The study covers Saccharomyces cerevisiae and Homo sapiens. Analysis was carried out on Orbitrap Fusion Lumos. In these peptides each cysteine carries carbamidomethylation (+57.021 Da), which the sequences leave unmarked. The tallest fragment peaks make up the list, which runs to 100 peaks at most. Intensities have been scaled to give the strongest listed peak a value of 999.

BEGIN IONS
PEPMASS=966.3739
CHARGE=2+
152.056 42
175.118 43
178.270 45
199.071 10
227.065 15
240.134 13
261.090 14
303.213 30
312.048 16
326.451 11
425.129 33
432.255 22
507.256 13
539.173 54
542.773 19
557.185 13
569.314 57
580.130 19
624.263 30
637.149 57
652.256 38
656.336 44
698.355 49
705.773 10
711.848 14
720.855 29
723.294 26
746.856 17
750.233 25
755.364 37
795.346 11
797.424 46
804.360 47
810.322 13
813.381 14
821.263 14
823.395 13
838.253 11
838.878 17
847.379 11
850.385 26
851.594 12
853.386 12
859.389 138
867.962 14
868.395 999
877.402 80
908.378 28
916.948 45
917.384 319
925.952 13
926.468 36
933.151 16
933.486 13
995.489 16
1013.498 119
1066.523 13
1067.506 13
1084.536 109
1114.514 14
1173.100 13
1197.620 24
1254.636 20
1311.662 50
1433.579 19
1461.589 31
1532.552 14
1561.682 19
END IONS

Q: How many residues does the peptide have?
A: Residue count: 16.

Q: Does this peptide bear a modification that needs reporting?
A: Yes, the peptide bears acetylation on the N-terminus, phosphorylation on S1 and phosphorylation on S3.

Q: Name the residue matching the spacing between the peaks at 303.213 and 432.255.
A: Gap 129.042: glutamate (E), residue mass 129.043.

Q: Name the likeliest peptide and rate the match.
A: (ac)-S(ph)DS(ph)EGGLASEVEHEKR
Assignment confidence: 0.99

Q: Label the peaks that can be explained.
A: parent-H3PO4++ 917.384 | y8 1013.498 | y9 1084.536 | y4 569.314 | b6-H3PO4 637.149 | y12 1311.662 | y5 698.355 | y14++ 804.360 | y6 797.424 | y12++ 656.336 | y1 175.118 | y14-H3PO4++ 755.364 | y7 926.468 | y2 303.213 | y13++ 720.855 | b7-H3PO4 750.233 | y10 1197.620 | y3 432.255 | y11 1254.636 | y9++ 542.773 | b5-H3PO4 580.130 | y8-H2O 995.489 | b2-H3PO4 227.065 | y13-H2O++ 711.848 | b8-H3PO4 821.263 | y9-H2O 1066.523 | y8++ 507.256 | y9-NH3 1067.506 | y14-H2O++ 795.346

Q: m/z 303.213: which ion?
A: The peak at m/z 303.213 is assigned to y2, which represents the last 2 residues (KR), charge 1+.